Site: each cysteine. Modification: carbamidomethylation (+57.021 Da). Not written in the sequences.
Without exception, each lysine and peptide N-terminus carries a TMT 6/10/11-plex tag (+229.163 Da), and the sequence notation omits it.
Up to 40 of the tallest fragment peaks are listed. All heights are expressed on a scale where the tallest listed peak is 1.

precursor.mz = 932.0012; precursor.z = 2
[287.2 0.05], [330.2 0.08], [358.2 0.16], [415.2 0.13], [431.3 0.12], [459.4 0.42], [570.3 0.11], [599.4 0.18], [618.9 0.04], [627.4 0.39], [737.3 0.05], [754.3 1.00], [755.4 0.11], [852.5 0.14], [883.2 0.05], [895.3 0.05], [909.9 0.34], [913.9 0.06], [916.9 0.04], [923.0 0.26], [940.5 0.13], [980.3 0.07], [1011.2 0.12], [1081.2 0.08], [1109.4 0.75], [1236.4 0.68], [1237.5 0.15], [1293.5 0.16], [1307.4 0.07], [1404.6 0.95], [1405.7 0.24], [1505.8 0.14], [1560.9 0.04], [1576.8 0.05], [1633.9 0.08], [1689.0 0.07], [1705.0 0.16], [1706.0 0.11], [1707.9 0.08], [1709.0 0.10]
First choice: GATPAPQAGEPSPGLGAR (99%)
Modified residues: only the fixed ones; Molecular formula: C77[13C]4H132N23[15N]O26; Calculated mass: 1861.9849 Da; Share of listed intensity explained: 84%; Bond coverage: 12 of 17; Source protein: Reticulon-1 (RTN1, Q16799); Location: 37-54; Order taken from the database: P6-Q7, P11-S12, P13-L15, G16-A17
Fragment matches: 754.3: y8, 1404.6: y15, 1109.4: b10, 1236.4: y13, 459.4: b3, 627.4: b5, 923.0: p-H2O++, 1405.7: y15 isotope, 599.4: a5, 358.2: b2, 1293.5: b12, 1237.5: y13 isotope, 1505.8: y16, 852.5: b7, 940.5: y10, 431.3: a3, 570.3: y6, 755.4: y8 isotope, 330.2: a2, 1689.0: b17, 1307.4: y14, 980.3: b9, 883.2: y9, 1576.8: y17, 895.3: a8, 287.2: b1, 737.3: y8-NH3, 618.9: y13++, 1560.9: b15

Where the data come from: Sample: Homo sapiens. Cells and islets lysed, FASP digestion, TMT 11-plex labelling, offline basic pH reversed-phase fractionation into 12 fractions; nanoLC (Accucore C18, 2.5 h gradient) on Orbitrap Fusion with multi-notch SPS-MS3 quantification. Conditions of this sample: run type: fraction series; material: hiPSC-derived pancreatic endocrine cells and adult pancreatic islets (mixed in TMT pool); extract: basic pH reversed-phase peptide fraction. enzyme=trypsin. Fragmentation: CID; instrument: Orbitrap Fusion. The fragment scans are low resolution (about ±0.5 m/z).